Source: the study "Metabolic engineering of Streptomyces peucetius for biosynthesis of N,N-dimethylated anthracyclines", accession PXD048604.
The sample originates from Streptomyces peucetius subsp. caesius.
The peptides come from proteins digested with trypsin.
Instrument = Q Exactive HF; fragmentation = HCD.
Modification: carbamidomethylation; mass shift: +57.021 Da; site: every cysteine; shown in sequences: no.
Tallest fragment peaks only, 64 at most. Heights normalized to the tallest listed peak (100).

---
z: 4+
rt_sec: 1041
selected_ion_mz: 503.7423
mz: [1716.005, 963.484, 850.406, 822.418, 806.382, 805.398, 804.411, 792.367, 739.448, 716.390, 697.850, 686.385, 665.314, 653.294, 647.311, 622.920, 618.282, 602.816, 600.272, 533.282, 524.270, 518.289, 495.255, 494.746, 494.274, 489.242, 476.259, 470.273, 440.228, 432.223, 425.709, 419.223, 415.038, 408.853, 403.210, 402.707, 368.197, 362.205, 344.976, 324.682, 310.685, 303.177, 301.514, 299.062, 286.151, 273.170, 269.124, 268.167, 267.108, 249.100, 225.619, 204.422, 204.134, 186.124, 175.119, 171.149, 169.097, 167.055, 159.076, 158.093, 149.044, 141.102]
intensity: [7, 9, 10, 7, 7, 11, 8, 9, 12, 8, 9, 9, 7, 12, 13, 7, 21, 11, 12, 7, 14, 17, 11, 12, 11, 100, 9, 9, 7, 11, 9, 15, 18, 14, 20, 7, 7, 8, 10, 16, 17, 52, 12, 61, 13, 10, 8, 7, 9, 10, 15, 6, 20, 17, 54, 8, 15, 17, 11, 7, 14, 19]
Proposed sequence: GKAQEHAQLTGGDTEGEQR (0.99)
Mods: none
Elemental formula: C80H130N28O33
Mass error: +2.3 ppm
Intensity explained: 44%
Stretches of unproven order: G1-K2, A3-Q8, T10-D13
Fragment annotation:
  158.09 y1-NH3
  159.08 internal TG
  169.10 b2-NH3
  175.12 y1
  186.12 b2
  249.10 internal EH-H2O
  267.11 internal EH
  286.15 y2-NH3
  303.18 y2
  368.20 b4-NH3
  425.71 b8²⁺
  432.22 y3
  489.24 y4
  524.27 b10-NH3²⁺
  600.27 y5-H2O
  618.28 y5
  647.31 b13²⁺
  697.85 b14²⁺
  822.42 a8
  850.41 b8
  963.48 b9